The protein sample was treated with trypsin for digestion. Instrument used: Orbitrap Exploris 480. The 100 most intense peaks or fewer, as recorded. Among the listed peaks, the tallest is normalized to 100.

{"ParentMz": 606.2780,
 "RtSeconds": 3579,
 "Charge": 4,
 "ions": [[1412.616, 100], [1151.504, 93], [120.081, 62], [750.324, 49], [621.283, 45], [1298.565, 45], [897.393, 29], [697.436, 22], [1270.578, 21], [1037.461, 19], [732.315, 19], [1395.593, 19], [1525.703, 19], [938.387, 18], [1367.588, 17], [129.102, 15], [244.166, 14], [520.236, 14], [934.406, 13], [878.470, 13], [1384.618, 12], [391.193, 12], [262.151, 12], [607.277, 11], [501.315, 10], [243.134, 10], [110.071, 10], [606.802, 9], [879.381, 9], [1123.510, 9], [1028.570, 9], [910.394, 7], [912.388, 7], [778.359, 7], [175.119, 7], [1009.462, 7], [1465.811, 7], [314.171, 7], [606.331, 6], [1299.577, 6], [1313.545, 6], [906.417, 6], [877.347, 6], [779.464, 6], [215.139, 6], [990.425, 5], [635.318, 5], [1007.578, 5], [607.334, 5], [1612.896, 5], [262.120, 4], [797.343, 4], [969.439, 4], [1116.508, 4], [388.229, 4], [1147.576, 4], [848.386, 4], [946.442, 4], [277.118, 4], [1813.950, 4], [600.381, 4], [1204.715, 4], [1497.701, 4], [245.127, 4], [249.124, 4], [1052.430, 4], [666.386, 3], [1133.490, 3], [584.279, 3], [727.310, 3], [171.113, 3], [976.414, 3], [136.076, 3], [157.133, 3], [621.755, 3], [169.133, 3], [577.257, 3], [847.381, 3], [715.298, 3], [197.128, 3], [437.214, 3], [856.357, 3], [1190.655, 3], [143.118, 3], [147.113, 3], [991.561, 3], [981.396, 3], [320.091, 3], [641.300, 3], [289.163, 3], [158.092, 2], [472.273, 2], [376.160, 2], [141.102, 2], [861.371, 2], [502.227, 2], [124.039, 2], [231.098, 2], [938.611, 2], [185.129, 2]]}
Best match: VAEHFGHC[+57.0215]VNFNIFETEESR 0.99
Modifications: carbamidomethylation on C8 | Precursor error: +0.9 ppm | Intensity explained: 68% | Cleavages seen: 17 of 19 | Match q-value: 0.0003 | Measured neutral mass: 2421.083 Da
Assignments:
| m/z | ion |
|---|---|
| 175.119 | y1 |
| 262.151 | y2 |
| 391.193 | y3 |
| 520.236 | y4 |
| 621.283 | y5 |
| 750.324 | y6 |
| 897.393 | y7 |
| 171.113 | b2 |
| 437.214 | b4 |
| 584.279 | b5 |
| 641.300 | b6 |
| 778.359 | b7 |
| 938.387 | b8 |
| 1037.461 | b9 |
| 1151.504 | b10 |
| 1298.565 | b11 |
| 1412.616 | b12 |
| 1525.703 | b13 |
| 158.092 | y1-NH3 |
| 245.127 | y2-NH3 |
| 502.227 | y4-H2O |
| 732.315 | y6-H2O |
| 879.381 | y7-H2O |
| 1133.490 | b10-H2O |
| 1395.593 | b12-NH3 |
| 143.118 | a2 |
| 910.394 | a8 |
| 1009.462 | a9 |
| 1123.510 | a10 |
| 1270.578 | a11 |
| 1384.618 | a12 |
| 1497.701 | a13 |
| 231.098 | int. ET |
| 249.124 | int. FE-CO |
| 262.120 | int. NF |
| 277.118 | int. FE |
| 376.160 | int. NFN |
| 110.071 | imm(H) |
| 120.081 | imm(F) |
| 1299.577 | b11 13C |
Likely interfering peptide: DSFFNHEIKPVIVGGR (3+), giving y3 289.163, y4 388.229, y5 501.315, y6 600.381, y7 697.436, b7 877.347, y9 938.611, b8 990.425, y11 1204.715, y14 1612.896